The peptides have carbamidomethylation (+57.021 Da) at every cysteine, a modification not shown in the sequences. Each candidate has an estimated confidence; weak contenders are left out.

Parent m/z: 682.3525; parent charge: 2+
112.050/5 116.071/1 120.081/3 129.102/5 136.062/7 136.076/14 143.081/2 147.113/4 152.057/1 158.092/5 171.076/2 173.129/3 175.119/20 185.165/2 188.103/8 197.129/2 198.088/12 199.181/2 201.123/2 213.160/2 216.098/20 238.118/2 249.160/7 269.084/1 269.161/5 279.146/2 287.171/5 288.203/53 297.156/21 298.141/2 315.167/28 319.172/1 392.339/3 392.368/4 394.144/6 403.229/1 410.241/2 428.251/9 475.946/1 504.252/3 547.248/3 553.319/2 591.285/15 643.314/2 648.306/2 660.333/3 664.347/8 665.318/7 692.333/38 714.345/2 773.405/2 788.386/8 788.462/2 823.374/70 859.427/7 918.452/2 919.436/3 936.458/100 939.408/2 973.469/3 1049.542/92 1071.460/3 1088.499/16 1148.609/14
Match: NTVIIMTSNAGSR
Chance of being right: 0.99
PTMs: none
Formula: C55H98N18O20S
Monoisotopic mass: 1362.6925 Da
Mass error: -1.5 ppm
Share of listed intensity explained: 70%
Precursor neutral mass: 1362.690 Da
Peak annotations:
112.050/5 [unknown] 116.071/1 [unknown] 120.081/3 [unknown] 129.102/5 [unknown] 136.062/7 [unknown] 136.076/14 [unknown] 143.081/2 [unknown] 147.113/4 [unknown] 152.057/1 [unknown] 158.092/5 [y1-NH3] 171.076/2 [unknown] 173.129/3 [internal TV-CO] 175.119/20 [y1] 185.165/2 [internal VI-CO] 188.103/8 [a2] 197.129/2 [unknown] 198.088/12 [b2-H2O] 199.181/2 [unknown] 201.123/2 [internal TV] 213.160/2 [internal VI] 216.098/20 [b2] 238.118/2 [unknown] 249.160/7 [unknown] 269.084/1 [unknown] 269.161/5 [unknown] 279.146/2 [unknown] 287.171/5 [a3] 288.203/53 [unknown] 297.156/21 [b3-H2O] 298.141/2 [b3-NH3] 315.167/28 [b3] 319.172/1 [y3] 392.339/3 [unknown] 392.368/4 [unknown] 394.144/6 [unknown] 403.229/1 [unknown] 410.241/2 [b4-H2O] 428.251/9 [b4] 475.946/1 [unknown] 504.252/3 [y5] 547.248/3 [unknown] 553.319/2 [unknown] 591.285/15 [y6] 643.314/2 [unknown] 648.306/2 [unknown] 660.333/3 [unknown] 664.347/8 [unknown] 665.318/7 [unknown] 692.333/38 [y7] 714.345/2 [unknown] 773.405/2 [unknown] 788.386/8 [unknown] 788.462/2 [unknown] 823.374/70 [y8] 859.427/7 [unknown] 918.452/2 [y9-H2O] 919.436/3 [y9-NH3] 936.458/100 [y9] 939.408/2 [unknown] 973.469/3 [unknown] 1049.542/92 [y10] 1071.460/3 [unknown] 1088.499/16 [unknown] 1148.609/14 [y11]

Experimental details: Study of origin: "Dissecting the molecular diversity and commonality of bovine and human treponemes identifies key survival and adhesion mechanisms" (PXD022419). Sample conditions: organism: Treponema phagedenis; material: cell pellet. The protein sample was treated with trypsin for digestion. Instrument = Q Exactive.